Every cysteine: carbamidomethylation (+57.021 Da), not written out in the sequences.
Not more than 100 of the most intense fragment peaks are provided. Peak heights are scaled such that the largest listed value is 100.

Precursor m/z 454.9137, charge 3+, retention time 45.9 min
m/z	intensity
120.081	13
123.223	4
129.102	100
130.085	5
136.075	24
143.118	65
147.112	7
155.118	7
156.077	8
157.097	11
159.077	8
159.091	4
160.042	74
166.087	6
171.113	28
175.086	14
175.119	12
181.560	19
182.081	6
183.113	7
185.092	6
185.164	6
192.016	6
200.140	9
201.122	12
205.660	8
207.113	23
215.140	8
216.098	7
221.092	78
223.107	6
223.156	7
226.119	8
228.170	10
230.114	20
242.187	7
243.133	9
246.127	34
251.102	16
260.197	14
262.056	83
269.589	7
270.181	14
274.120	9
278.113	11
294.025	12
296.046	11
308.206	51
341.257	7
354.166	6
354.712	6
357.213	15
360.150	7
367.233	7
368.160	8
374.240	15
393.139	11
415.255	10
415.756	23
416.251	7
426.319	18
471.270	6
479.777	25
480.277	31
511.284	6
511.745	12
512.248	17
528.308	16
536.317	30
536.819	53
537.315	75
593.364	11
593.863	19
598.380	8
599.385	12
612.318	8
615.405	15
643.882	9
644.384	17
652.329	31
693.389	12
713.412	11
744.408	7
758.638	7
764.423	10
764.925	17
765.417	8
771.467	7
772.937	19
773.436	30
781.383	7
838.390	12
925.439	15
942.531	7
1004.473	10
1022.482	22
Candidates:
1) VKLPSGEDYNLK [90%]
PTMs: none
Theoretical neutral mass: 1361.7191 Da
Mass error: +0.1 ppm
Explained intensity: 20%
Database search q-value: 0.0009
Neutral mass: 1361.719 Da
Residues the ladder does not order: V1-K2, D8-Y9
Ion assignments: y1-H2O at 129.102, y1-NH3 at 130.085, imm. Y at 136.075, y1 at 147.112, b2 at 228.170, y2-H2O at 242.187, y2 at 260.197, b3 at 341.257, y3-NH3 at 357.213, y3 at 374.240, y9(2+) at 511.745, y5 at 652.329, b7-H2O at 693.389, y6 at 781.383, y7 at 838.390, y8 at 925.439, y9-H2O at 1004.473, y9 at 1022.482

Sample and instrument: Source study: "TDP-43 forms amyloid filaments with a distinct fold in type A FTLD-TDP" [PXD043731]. Species of origin: Homo sapiens. Enzymatic digestion was performed using chymotrypsin. Fragment spectra were generated by HCD and measured on Orbitrap Eclipse.